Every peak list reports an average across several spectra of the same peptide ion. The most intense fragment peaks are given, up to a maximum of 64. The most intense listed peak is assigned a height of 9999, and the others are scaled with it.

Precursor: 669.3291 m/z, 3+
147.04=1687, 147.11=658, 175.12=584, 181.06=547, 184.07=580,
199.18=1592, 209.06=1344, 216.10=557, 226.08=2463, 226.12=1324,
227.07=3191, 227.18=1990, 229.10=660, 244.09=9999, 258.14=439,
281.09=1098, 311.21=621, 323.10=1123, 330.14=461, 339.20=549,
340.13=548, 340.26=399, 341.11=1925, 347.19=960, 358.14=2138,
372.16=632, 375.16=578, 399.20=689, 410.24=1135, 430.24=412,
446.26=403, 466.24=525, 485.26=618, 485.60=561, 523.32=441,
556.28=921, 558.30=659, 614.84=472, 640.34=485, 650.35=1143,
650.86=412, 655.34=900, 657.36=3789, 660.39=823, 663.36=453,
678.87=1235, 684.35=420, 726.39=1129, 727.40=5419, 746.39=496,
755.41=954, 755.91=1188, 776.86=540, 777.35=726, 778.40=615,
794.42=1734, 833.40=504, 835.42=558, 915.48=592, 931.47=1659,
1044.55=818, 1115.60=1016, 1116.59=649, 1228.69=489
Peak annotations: 147.11 -> y1+ +K; 347.19 -> y3+ +AE; 446.26 -> y4+ +V; 657.36 -> y6+ +PN; 794.42 -> y7+ +H; 931.47 -> y8+ +H; 466.24 -> y8++; 1044.55 -> y9+ +I; 1115.60 -> y10+ +A; 558.30 -> y10++; 1228.69 -> y11+ +I; 614.84 -> y11++; 678.87 -> y13++ +GA; 727.40 -> y14++ +P; 244.09 -> b2+ +DQ; 358.14 -> b3+ +N; 258.14 -> y2-H2O+; 640.34 -> y6-NH3+; 226.08 -> b2-H2O+; 227.07 -> b2-NH3+; 340.13 -> b3-H2O+; 341.11 -> b3-NH3+; 216.10 -> a2+; 330.14 -> a3+; 226.12 -> PGA internal; 339.20 -> PGAI internal; 410.24 -> PGAIA internal; 485.26 -> IHHP internal; 523.32 -> PGAIAI internal; 1116.59 -> y10+ isotope
Peptide matches:
1. DQNY(diox)PGAIAIHHPNVAEK, 99%
Theoretical neutral mass: 2004.9654 Da | Matched intensity: 63% | Stretches of unproven order: D1-Q2, G6-A7, P13-N14, A16-E17

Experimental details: The sample under study is from Escherichia coli. The spectra were recorded with HCD fragmentation.